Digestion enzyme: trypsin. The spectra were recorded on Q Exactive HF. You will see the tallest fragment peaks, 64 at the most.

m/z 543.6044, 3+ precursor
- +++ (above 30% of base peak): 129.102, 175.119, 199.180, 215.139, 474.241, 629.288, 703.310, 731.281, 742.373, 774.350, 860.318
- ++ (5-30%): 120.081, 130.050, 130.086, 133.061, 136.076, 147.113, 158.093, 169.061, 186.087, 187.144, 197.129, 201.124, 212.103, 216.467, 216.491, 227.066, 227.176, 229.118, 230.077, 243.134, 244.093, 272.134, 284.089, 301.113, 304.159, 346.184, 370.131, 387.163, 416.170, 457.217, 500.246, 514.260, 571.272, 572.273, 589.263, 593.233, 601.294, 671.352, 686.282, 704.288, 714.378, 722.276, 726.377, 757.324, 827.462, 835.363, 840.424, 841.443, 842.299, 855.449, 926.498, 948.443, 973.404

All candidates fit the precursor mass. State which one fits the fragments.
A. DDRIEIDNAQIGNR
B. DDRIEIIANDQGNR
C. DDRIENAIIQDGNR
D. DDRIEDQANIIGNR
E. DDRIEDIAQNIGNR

B, DDRIEIIANDQGNR. How many b and y ions match? 6 for A, 12 for B, 6 for C, 5 for D and 5 for E.

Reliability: high
Fragment annotation:
y1-NH3: 158.093
y1: 175.119
int(AN): 186.087
int(II-CO): 199.180
int(IE-CO): 215.139
int(II): 227.176
int(ND): 230.077
int(IE): 243.134
int(DQ): 244.093
y2-NH3: 272.134
int(AND): 301.113
y3: 346.184
b3-NH3: 370.131
b3: 387.163
y4-NH3: 457.217
y4: 474.241
b4: 500.246
int(DRIE): 514.260
y5: 589.263
a5: 601.294
b5: 629.288
y6-NH3: 686.282
y6: 703.310
a6: 714.378
b6: 742.373
y7-NH3: 757.324
y7: 774.350
a7: 827.462
b7: 855.449
b8: 926.498